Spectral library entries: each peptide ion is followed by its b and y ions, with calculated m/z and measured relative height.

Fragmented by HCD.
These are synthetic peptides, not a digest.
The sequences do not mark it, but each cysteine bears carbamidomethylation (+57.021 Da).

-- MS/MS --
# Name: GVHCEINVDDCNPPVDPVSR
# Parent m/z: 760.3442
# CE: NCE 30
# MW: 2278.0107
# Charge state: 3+
# m/z | Abundance | assignment
433.7402 | 999 | y8^2
866.4730 | 757 | y8
458.2722 | 627 | y4
769.4203 | 626 | y7
810.3563 | 217 | b7
909.4247 | 193 | b8
696.3134 | 190 | b6
385.2138 | 184 | y7^2
573.2991 | 147 | y5
583.2293 | 122 | b5
1413.5521 | 117 | b12
980.5160 | 106 | y9
175.1190 | 95 | y1
1139.4786 | 86 | b10
1024.4517 | 82 | b9
455.2160 | 79 | b8^2
672.3675 | 69 | y6
1299.5093 | 58 | b11
294.1561 | 40 | b3
512.7295 | 37 | b9^2
405.6818 | 36 | b7^2
454.1867 | 35 | b4
262.1510 | 34 | y2
570.2429 | 25 | b10^2

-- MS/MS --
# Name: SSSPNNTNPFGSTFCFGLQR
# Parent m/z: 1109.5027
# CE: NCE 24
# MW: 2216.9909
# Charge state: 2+
# m/z | Abundance | assignment
1416.6729 | 999 | y12
978.9547 | 696 | y17^2
1172.5518 | 352 | y10
473.2831 | 247 | y4
802.3326 | 240 | b8
1530.7158 | 234 | y13
780.3821 | 202 | y6
1022.4707 | 195 | y18^2
1115.5303 | 173 | y9
1028.4982 | 169 | y8
927.4506 | 157 | y7
620.3515 | 154 | y5
303.1775 | 147 | y2
175.1190 | 134 | y1
688.2897 | 124 | b7
1631.7634 | 78 | y14
1046.4537 | 73 | b10
1319.6201 | 69 | y11
587.2420 | 68 | b6
416.2616 | 52 | y3
473.1991 | 50 | b5
1745.8064 | 40 | y15
708.8401 | 28 | y12^2
1190.5072 | 28 | b12
1103.4752 | 26 | b11
899.3854 | 19 | b9
765.8616 | 18 | y13^2
1438.6233 | 18 | b14
873.4069 | 13 | y15^2
1291.5549 | 13 | b13
1065.9867 | 12 | y19^2

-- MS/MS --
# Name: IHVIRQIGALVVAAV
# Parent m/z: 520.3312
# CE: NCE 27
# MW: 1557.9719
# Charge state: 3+
# m/z | Abundance | assignment
600.8824 | 999 | b11^2
551.3482 | 685 | b10^2
650.4166 | 536 | b12^2
685.9352 | 310 | b13^2
118.0863 | 188 | y1
494.8062 | 183 | b9^2
189.1234 | 182 | y2
721.4537 | 51 | b14^2
1101.6891 | 51 | b10
251.1503 | 41 | b2
1200.7576 | 40 | b11
988.6050 | 33 | b9
260.1605 | 31 | y3
350.2187 | 22 | b3
860.5465 | 12 | b7
459.2876 | 12 | b8^2
430.7769 | 10 | b7^2

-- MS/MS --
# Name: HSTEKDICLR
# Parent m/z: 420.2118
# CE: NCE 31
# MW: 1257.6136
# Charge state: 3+
# m/z | Abundance | assignment
448.2337 | 999 | y3
676.3447 | 882 | y5
561.3177 | 693 | y4
175.1190 | 480 | y1
349.6588 | 455 | b6^2
225.0982 | 342 | b2
455.1885 | 177 | b4
288.2030 | 132 | y2
402.7234 | 118 | y6^2
583.2834 | 113 | b5
804.4396 | 97 | y6
517.7686 | 91 | y8^2
698.3104 | 81 | b6
933.4822 | 69 | y7
326.1459 | 66 | b3
467.2448 | 65 | y7^2
406.2009 | 64 | b7^2
281.1625 | 55 | y4^2

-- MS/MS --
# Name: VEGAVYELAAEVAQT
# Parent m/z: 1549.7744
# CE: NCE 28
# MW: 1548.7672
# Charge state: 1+
# m/z | Abundance | assignment
1132.5521 | 999 | b11
1003.5095 | 657 | b10
1231.6205 | 562 | b12
932.4724 | 553 | b9
861.4352 | 323 | b8
1302.6576 | 264 | b13
748.3512 | 191 | b7
1430.7162 | 74 | b14
619.3086 | 74 | b6
802.4305 | 65 | y8
456.2453 | 50 | b5
357.1768 | 48 | b4
1094.5364 | 36 | y10
689.3464 | 34 | y7
931.4731 | 22 | y9
618.3093 | 18 | y6
547.2722 | 14 | y5
248.1241 | 14 | y2

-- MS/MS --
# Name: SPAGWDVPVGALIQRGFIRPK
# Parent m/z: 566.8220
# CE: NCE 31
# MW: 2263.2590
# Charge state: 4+
# m/z | Abundance | assignment
678.4172 | 999 | y12^2
776.4777 | 417 | y14^2
517.9876 | 364 | y14^3
713.3253 | 324 | b7
614.2569 | 271 | b6
727.9514 | 270 | y13^2
614.3879 | 169 | y10^2
557.8458 | 129 | y9^2
649.9064 | 75 | y11^2
501.3038 | 48 | y8^2
256.1292 | 26 | b3
185.0921 | 24 | b2
499.2299 | 23 | b5
147.1128 | 22 | y1
313.1506 | 21 | b4
409.9277 | 18 | y10^3
437.2745 | 14 | y7^2
966.4680 | 10 | b10
244.1656 | 9 | y2
717.4406 | 9 | y6
1037.5051 | 7 | b11
674.3741 | 7 | b19^3
452.6139 | 6 | y12^3
909.4465 | 6 | b9
372.2330 | 5 | y9^3
433.6067 | 5 | y11^3
810.3781 | 5 | b8
826.0120 | 5 | y15^2
551.0104 | 5 | y15^3
883.5254 | 3 | y16^2
400.2667 | 2 | y3

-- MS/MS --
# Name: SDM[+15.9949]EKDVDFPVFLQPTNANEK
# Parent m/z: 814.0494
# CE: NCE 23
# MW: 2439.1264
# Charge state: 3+
# m/z | Abundance | assignment
773.3788 | 999 | y7
1083.4299 | 327 | b9
640.2792 | 257 | b11^2
713.8134 | 233 | b12^2
590.7450 | 224 | b10^2
901.4374 | 199 | y8
1279.5511 | 182 | b11
1161.5898 | 130 | y10
1014.5214 | 120 | y9
679.3591 | 91 | y12^2
147.1128 | 83 | y1
542.2186 | 70 | b9^2
1426.6195 | 69 | b12
581.2986 | 62 | y10^2
387.1931 | 53 | y7^2
936.3615 | 48 | b8
834.3847 | 46 | b14^2
752.8934 | 43 | y13^2
821.3345 | 41 | b7
575.2784 | 33 | y5